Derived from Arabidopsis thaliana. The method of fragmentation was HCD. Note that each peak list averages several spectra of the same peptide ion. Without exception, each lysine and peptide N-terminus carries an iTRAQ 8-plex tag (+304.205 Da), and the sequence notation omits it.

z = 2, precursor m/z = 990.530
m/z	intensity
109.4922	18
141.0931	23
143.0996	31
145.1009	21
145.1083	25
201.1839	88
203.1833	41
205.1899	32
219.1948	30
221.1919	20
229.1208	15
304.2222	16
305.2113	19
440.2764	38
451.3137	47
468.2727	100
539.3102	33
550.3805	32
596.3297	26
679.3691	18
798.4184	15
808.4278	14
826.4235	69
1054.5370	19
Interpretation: YAGTEVEFNDVK (99%)
Chemical formula: C75[13C]14H138N20[15N]2O28
Intensity explained: 54%
Backbone bonds with an ion: 7 of 11
Organism: Arabidopsis thaliana
Assigned peaks: 468.2727 (b1); 826.4235 (b5); 451.3137 (y1); 440.2764 (a1); 539.3102 (b2); 550.3805 (y2); 596.3297 (b3); 305.2113 (cleaved tag); 1054.5370 (b7); 679.3691 (b4-18); 229.1208 (internal EV); 798.4184 (a5)